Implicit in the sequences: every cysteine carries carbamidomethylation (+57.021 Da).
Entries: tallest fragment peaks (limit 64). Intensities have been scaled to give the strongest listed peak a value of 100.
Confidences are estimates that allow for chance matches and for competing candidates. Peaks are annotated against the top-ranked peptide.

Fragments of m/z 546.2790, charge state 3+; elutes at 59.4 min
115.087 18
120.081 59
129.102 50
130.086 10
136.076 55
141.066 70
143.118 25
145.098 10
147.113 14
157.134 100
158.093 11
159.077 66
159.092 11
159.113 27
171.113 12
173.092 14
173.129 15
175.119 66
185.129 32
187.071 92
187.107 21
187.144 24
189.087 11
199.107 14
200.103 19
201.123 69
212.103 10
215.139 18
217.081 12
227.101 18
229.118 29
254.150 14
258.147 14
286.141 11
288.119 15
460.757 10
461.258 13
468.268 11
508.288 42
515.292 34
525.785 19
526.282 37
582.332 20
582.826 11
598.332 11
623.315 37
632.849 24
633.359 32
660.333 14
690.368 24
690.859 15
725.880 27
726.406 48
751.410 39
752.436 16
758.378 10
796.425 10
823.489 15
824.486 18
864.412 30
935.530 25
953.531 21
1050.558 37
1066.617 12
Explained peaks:
187.071,b2
159.077,a2
175.119,y1
136.076,Y immonium
508.288,y4
751.410,y6
623.315,y5
1050.558,y9
725.880,y13++
935.530,y8
632.849,y11++
690.368,y12++
525.785,y9++
288.119,internal ADT
468.268,y8++
286.141,internal DGI
158.093,y1-NH3
Candidates, best first:
- ADADTLDALKDGIYR: 99%
Modified residues: none; Calculated mass: 1635.8104 Da; Cleavages seen: 9 of 14; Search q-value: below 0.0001; Source protein: Uncharacterized protein (MXAN_3383, Q1D6Z3); Residues: 128-142; Species: Myxococcus xanthus; Measured neutral mass: 1635.815 Da; Residues whose order the peaks leave open: A1-D2, T5-L6, A8-L9, G12-Y14

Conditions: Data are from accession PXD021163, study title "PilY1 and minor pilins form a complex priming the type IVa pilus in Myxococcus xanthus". Sample from Myxococcus xanthus DK 1622. Recorded for this sample: strain: DK1622 derivative. The proteins were cleaved with trypsin. The data come from Q Exactive.